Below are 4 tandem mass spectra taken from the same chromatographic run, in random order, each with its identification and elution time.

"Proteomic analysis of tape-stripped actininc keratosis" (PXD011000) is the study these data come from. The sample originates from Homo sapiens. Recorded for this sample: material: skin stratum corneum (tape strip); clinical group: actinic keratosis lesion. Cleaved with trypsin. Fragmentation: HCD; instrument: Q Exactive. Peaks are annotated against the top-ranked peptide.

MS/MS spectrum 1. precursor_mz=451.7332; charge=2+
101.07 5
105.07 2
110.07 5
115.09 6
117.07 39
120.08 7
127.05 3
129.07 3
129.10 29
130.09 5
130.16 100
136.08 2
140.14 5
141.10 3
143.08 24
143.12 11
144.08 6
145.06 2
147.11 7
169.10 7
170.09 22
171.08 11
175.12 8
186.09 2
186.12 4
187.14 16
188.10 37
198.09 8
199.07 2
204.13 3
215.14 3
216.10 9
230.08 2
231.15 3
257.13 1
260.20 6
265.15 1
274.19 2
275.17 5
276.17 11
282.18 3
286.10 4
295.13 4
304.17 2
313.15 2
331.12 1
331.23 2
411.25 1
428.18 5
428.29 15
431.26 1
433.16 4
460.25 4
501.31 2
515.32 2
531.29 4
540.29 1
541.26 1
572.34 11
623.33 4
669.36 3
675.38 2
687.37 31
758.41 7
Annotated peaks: 147.11 [y1] | 260.20 [y2] | 331.23 [y3] | 428.29 [y4] | 515.32 [y5] | 572.34 [y6] | 687.37 [y7] | 758.41 [y8] | 145.06 [b1] | 216.10 [b2] | 331.12 [b3] | 129.10 [y1-18] | 130.09 [y1-17] | 669.36 [y7-18] | 198.09 [b2-18] | 117.07 [a1] | 188.10 [a2] | 282.18 [internal PAL] | 313.15 [internal GSPA]
Candidate peptides:
#1 (+57.02)-SADGSPALK: 85%
RT: 43.9 min

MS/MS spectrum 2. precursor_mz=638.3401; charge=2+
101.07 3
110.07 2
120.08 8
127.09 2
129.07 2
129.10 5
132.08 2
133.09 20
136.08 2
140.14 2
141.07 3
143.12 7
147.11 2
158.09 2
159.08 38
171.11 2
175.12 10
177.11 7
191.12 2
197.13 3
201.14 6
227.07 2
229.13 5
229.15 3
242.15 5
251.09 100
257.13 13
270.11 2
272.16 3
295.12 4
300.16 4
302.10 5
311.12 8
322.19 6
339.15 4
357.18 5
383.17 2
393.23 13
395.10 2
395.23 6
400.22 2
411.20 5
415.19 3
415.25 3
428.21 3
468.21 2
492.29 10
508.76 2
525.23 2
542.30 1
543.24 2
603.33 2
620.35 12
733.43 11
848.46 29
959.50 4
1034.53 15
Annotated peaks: 175.12 [y1] | 322.19 [y2] | 393.23 [y3] | 492.29 [y4] | 620.35 [y5] | 733.43 [y6] | 848.46 [y7] | 1034.53 [y8] | 129.07 [b2] | 242.15 [b3] | 428.21 [b4] | 543.24 [b5] | 158.09 [y1-17] | 603.33 [y5-17] | 508.76 [y8-18^2] | 525.23 [b5-18] | 101.07 [a2] | 400.22 [a4] | 357.18 [internal GLE(+57.02)] | 415.19 [internal LE(+57.02)D] | 120.08 [imm F]
Candidate peptides:
#1 AGLE(+57.02)DLQVAFR: 90%
RT: 110.3 min

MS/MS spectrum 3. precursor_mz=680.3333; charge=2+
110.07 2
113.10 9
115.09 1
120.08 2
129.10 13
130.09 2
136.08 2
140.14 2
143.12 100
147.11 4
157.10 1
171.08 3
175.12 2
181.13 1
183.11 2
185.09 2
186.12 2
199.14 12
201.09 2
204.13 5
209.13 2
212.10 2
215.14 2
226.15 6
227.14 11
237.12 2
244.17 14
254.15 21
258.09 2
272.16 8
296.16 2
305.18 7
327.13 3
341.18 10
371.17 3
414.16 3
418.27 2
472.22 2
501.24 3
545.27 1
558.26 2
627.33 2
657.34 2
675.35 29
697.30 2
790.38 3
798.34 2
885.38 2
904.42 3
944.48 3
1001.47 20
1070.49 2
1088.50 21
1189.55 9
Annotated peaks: 147.11 [y1] | 204.13 [y2] | 305.18 [y3] | 418.27 [y4] | 675.35 [y6] | 790.38 [y7] | 904.42 [y8] | 1001.47 [y9] | 501.24 [y9^2] | 1088.50 [y10] | 1189.55 [y11] | 272.16 [b2] | 129.10 [y1-18] | 130.09 [y1-17] | 186.12 [y2-18] | 657.34 [y6-18] | 1070.49 [y10-18] | 254.15 [b2-18] | 341.18 [b3-18] | 143.12 [a1] | 244.17 [a2] | 157.10 [internal SP-28] | 185.09 [internal SP] | 212.10 [internal PN] | 215.14 [internal LT] | 258.09 [internal PC(+57.02)] | 327.13 [internal PND] | 371.17 [internal PC(+57.02)L] | 414.16 [internal SPND] | 472.22 [internal PC(+57.02)LT] | 697.30 [internal PNDPC(+57.02)L]
Candidate peptides:
#1 (+57.02)-ITSPNDPC(+57.02)LTGK: 85%
RT: 65.8 min

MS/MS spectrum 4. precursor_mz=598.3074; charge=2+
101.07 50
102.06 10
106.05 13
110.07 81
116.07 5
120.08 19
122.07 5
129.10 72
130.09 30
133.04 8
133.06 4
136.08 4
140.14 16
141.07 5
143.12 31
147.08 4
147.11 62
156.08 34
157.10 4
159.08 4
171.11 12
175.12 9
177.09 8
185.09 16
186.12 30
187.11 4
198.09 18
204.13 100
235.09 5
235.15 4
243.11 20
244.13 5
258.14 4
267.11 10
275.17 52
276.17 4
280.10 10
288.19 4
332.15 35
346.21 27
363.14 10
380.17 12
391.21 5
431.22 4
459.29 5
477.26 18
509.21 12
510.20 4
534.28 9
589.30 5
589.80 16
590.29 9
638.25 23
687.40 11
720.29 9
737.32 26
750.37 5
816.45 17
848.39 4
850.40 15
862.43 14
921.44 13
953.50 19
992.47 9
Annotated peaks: 147.11 [y1] | 204.13 [y2] | 275.17 [y3] | 346.21 [y4] | 459.29 [y5] | 687.40 [y7] | 816.45 [y8] | 953.50 [y9] | 477.26 [y9^2] | 534.28 [y10^2] | 243.11 [b2] | 380.17 [b3] | 509.21 [b4] | 638.25 [b5] | 737.32 [b6] | 850.40 [b7] | 921.44 [b8] | 129.10 [y1-18] | 130.09 [y1-17] | 186.12 [y2-18] | 187.11 [y2-17] | 258.14 [y3-17] | 363.14 [b3-17] | 720.29 [b6-17] | 101.07 [a1] | 589.30 [p-18^2] | 589.80 [p-17^2] | 267.11 [internal HE] | 102.06 [imm E] | 110.07 [imm H]
Candidate peptides:
#1 (+57.02)-ANHEEVLAAGK: 85%
RT: 51.0 min